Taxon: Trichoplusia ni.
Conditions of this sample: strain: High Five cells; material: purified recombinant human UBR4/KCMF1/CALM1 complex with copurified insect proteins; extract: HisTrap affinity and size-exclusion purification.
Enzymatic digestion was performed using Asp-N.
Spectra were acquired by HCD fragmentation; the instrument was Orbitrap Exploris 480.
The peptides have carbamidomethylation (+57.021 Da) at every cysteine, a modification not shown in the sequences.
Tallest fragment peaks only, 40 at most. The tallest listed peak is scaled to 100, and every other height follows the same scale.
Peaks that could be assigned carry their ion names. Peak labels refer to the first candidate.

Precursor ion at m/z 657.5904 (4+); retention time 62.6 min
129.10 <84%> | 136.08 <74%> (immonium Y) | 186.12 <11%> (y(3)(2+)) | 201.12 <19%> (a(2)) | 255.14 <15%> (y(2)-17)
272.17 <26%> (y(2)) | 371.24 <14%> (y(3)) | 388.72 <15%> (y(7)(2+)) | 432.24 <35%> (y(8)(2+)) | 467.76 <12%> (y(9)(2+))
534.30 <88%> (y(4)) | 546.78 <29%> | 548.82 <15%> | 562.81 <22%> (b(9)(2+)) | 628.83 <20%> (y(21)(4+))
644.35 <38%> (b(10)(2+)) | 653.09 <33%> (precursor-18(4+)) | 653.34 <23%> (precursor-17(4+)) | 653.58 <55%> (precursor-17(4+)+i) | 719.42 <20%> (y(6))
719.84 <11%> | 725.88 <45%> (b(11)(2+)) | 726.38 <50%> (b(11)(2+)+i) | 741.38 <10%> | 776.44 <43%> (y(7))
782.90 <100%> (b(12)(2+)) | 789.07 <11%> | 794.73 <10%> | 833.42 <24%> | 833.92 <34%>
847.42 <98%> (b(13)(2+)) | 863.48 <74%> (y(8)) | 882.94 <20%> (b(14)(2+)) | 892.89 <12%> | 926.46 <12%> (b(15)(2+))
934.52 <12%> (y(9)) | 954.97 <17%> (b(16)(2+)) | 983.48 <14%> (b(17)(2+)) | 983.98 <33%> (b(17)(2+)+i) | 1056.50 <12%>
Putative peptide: DLQRERINVYYNEASGGKYVPR - high, 99%
Formula: C115H179N35O36
Monoisotopic mass: 2626.3252 Da
Error: +2.8 ppm
Share of listed intensity explained: 80%
Backbone bonds with an ion: 13 of 21
From protein: Tubulin beta chain (LOC113508948, A0A7E5X5Y1)
Protein positions: 41-62
Species: Trichoplusia ni
Measured neutral mass: 2626.332 Da
Peptide ends: one end was not made by the enzyme
Residues the ladder does not order: L2-V9, P21-R22